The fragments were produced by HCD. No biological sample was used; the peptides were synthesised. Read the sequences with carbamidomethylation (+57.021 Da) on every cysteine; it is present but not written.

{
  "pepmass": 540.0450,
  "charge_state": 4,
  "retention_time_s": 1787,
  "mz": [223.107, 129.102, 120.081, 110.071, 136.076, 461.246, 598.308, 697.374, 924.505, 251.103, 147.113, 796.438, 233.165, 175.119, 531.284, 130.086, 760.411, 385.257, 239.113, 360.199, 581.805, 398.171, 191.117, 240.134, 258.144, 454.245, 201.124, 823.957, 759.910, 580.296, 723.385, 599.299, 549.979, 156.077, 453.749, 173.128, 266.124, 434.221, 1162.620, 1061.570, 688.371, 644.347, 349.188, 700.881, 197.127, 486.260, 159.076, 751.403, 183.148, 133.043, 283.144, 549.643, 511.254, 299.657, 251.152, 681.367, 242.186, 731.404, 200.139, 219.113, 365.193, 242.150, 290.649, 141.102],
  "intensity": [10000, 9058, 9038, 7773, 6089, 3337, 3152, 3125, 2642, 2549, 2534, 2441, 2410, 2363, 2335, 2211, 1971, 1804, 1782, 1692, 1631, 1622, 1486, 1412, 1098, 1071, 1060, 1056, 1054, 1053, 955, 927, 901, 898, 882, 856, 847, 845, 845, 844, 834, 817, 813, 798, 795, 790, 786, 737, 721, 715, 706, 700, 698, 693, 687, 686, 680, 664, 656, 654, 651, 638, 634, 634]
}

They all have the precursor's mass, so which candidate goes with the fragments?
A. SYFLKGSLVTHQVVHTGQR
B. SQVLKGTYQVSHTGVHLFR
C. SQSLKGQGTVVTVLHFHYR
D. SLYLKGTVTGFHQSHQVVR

A, i.e. SYFLKGSLVTHQVVHTGQR.

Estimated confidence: near certain
Peak assignments:
mz,ion
223.107,a2
120.081,F immonium
110.071,H immonium
136.076,Y immonium
461.246,y4
598.308,y5
697.374,y6
924.505,y8
251.103,b2
796.438,y7
175.119,y1
531.284,y9++
239.113,internal TH
360.199,y3
581.805,y10++
398.171,b3
240.134,internal GSL-H2O
258.144,internal GSL
454.245,y8-NH3++
201.124,internal SL
823.957,y15++
759.910,y14++
580.296,y5-H2O
549.979,y15+++ 13C
453.749,y8-H2O++
173.128,internal SL-CO
266.124,internal HQ
1162.620,y10
1061.570,y9
349.188,y6++
159.076,internal TG
751.403,y14-NH3++
549.643,y15+++
511.254,b4
299.657,y5++
681.367,b12++
242.186,internal LK
731.404,y13++
365.193,internal HQV
290.649,y5-H2O++